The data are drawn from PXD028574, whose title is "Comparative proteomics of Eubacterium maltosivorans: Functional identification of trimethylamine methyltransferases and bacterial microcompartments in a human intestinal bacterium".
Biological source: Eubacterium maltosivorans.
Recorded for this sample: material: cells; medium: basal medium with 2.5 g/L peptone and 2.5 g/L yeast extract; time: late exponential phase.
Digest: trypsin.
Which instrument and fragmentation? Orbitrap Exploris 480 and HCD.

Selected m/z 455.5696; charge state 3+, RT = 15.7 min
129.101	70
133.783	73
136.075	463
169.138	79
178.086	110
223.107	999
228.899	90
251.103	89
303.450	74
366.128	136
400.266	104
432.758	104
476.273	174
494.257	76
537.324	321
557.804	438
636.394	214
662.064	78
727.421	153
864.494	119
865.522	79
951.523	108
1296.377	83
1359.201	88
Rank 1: SYYSDLVHRPK (near certain, 99%)
Mods: none
Elemental formula: C62H93N17O18
Error: -1.1 ppm
Backbone bonds with an ion: 6 of 10
From protein: Polyphosphate:AMP phosphotransferase (pap, A0A4P9C5M2)
Position in protein: 106-116
Protein's organism: Eubacterium maltosivorans
Neutral mass: 1363.687 Da
Residues whose order the peaks leave open: S1-Y2, D5-L6, R9-K11
Ion assignments:
| m/z | ion |
|---|---|
| 129.101 | y1-H2O |
| 136.075 | immonium Y |
| 223.107 | a2 |
| 251.103 | b2 |
| 366.128 | internal YSD |
| 400.266 | y3 |
| 432.758 | y7²⁺ |
| 476.273 | y8²⁺ |
| 537.324 | y4 |
| 557.804 | y9²⁺ |
| 636.394 | y5 |